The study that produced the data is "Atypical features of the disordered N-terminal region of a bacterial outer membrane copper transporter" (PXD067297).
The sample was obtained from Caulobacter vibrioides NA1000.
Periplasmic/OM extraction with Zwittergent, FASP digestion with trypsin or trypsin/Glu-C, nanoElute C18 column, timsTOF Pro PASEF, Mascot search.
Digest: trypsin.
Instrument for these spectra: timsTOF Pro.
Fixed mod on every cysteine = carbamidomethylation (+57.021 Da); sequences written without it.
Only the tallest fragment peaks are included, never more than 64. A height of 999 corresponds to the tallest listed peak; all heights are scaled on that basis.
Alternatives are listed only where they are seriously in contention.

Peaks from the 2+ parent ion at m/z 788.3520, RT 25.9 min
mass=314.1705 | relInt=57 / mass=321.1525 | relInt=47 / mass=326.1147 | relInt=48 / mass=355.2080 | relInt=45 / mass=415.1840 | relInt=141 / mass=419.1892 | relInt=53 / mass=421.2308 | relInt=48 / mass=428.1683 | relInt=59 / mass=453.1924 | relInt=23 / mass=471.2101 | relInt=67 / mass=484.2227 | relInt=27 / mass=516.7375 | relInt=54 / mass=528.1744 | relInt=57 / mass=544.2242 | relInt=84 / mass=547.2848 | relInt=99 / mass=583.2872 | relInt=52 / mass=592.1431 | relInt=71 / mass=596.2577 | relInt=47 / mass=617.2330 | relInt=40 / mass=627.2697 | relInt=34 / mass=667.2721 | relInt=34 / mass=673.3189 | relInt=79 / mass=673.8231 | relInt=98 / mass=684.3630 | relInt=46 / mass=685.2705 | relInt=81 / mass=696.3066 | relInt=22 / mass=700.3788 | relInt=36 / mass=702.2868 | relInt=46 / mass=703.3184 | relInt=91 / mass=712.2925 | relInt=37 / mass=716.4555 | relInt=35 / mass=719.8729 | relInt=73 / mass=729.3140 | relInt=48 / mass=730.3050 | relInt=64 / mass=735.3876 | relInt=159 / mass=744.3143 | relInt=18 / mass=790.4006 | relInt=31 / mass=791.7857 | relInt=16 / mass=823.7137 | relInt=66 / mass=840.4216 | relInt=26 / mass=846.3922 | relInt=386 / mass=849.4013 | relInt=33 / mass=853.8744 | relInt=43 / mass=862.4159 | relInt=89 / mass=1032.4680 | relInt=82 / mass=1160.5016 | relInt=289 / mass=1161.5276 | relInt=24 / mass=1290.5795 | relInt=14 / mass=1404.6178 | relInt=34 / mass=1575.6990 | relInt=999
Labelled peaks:
- 419.19: y3
- 547.28: y4
- 846.39: y7
- 1032.47: y8
- 516.74: y8^2
- 1161.53: y9
- 673.32: y11^2
- 415.18: b4
- 544.22: b5
- 730.31: b6
- 712.29: b6-H2O
- 1575.70: parent
- 314.17: int. LAE
- 484.22: int. AEWP
- 673.82: y11^2+i
Possible peptides: {"DDLAEWPSDKEDR": 0.99}
Modifications: none | Elemental formula: C66H98N18O27 | Monoisotopic mass: 1574.6849 Da | Mass error: +2.9 ppm | Share of listed intensity explained: 54% | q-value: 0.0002 | Order not shown by the fragments: L3-A4, P7-D9, E11-R13